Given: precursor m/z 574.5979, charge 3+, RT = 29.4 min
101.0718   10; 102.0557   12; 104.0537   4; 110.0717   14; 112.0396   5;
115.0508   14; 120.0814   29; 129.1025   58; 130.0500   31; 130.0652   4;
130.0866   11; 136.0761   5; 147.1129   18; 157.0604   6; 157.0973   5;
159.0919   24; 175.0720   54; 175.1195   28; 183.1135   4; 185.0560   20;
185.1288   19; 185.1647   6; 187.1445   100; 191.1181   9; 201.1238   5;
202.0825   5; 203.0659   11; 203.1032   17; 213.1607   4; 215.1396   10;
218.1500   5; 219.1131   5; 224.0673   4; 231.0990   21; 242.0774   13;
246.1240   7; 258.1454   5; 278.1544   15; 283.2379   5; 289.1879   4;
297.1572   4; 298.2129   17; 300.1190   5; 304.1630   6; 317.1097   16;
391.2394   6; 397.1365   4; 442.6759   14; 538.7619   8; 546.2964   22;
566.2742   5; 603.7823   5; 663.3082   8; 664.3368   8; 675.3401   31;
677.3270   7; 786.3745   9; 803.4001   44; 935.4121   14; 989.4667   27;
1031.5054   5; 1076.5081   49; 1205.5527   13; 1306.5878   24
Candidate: DSGGVTESWQENKER - 0.99
PTMs: none
Error: +3.8 ppm
Share of listed intensity explained: 57%
Bonds covered: 11 of 14
Neutral mass: 1720.772 Da
Residues whose order the peaks leave open: D1-S2, N12-K13
Fragment assignments: imm(Q) at 101.0718 | imm(E) at 102.0557 | internal GG at 115.0508 | internal GV-CO at 129.1025 | internal GV at 157.0973 | imm(W) at 159.0919 | a2 at 175.0720 | y1 at 175.1195 | internal VT-H2O at 183.1135 | b2-H2O at 185.0560 | internal VT at 201.1238 | internal SGG at 202.0825 | b2 at 203.0659 | internal TE-CO at 203.1032 | internal TE at 231.0990 | b3-H2O at 242.0774 | internal KE at 258.1454 | y2 at 304.1630 | b4 at 317.1097 | y8++ at 538.7619 | y4 at 546.2964 | y5 at 675.3401 | y6-NH3 at 786.3745 | y6 at 803.4001 | y7 at 989.4667 | y8 at 1076.5081 | y9 at 1205.5527 | y10 at 1306.5878

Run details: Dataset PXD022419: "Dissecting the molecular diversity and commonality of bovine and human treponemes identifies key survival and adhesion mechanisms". Experimental condition: material: cell pellet. The digestion used trypsin. The measurements were made on Q Exactive.